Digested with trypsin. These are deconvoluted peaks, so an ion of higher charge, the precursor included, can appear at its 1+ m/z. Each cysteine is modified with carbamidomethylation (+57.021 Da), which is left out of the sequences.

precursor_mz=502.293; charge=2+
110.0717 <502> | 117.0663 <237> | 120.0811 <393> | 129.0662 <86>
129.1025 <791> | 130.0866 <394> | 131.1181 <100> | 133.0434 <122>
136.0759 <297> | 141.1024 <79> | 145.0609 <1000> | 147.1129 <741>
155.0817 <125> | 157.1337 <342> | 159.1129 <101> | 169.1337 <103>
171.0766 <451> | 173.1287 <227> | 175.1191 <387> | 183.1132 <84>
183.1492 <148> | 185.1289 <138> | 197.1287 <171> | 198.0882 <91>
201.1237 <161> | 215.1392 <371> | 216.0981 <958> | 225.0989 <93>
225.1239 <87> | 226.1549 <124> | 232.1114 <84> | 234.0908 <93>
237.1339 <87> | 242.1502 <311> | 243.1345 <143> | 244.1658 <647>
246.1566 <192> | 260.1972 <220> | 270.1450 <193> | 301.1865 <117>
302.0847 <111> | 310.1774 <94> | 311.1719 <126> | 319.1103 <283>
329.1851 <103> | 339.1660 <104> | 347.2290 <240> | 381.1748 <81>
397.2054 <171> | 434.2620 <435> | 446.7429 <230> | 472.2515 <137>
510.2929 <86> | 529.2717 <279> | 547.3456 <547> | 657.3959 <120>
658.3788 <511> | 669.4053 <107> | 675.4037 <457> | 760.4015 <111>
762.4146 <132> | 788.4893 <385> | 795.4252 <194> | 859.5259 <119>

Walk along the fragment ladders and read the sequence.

The precursor ion at m/z 502.293 carries charge 2+, so its neutral mass is 1002.571 Da.

The y series is read from the C-terminus and starts from water plus a proton (19.018):
y1 147.1129: +128.0951 = K
y2 260.1972: +113.0843 = L/I
y3 347.2290: +87.0318 = S
y4 434.2620: +87.0330 = S
y5 547.3456: +113.0836 = L/I
y6 675.4037: +128.0581 = Q
y7 788.4893: +113.0856 = L/I
y8 859.5259: +71.0366 = A
Step from the final y ion to the whole peptide (MH+): 144.05 = a gap that may be G + S (this step gives no order)

b fragments, read from the N-terminus, starting with one proton (1.007):
b2 145.0609: +144.0536 = a gap that may be G + S (this step gives no order)
b3 216.0981: +71.0372 = A
b4 329.1851: +113.0870 = L/I

Putting the steps together: (144.0536 Da)ALQLSSLK. This is not a full sequence. I and L are not distinguished.

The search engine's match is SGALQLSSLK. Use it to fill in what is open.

The gap of 144.0536 is SG, calculated 144.053.
Calculated mass 1002.571 Da; observed 1002.571 Da.

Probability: 99%
Assigned peaks: 147.1129 [y1], 260.1972 [y2], 347.2290 [y3], 434.2620 [y4], 547.3456 [y5], 675.4037 [y6], 788.4893 [y7], 859.5259 [y8], 145.0609 [b2], 216.0981 [b3], 329.1851 [b4], 129.1025 [y1-H2O], 130.0866 [y1-NH3], 657.3959 [y6-H2O], 658.3788 [y6-NH3], 198.0882 [b3-H2O], 311.1719 [b4-H2O], 117.0663 [a2], 301.1865 [a4], 129.0662 [internal GA], 157.1337 [internal AL-CO], 173.1287 [internal LS-CO], 183.1132 [internal LS-H2O], 185.1289 [internal AL], 201.1237 [internal LS], 242.1502 [internal LQ]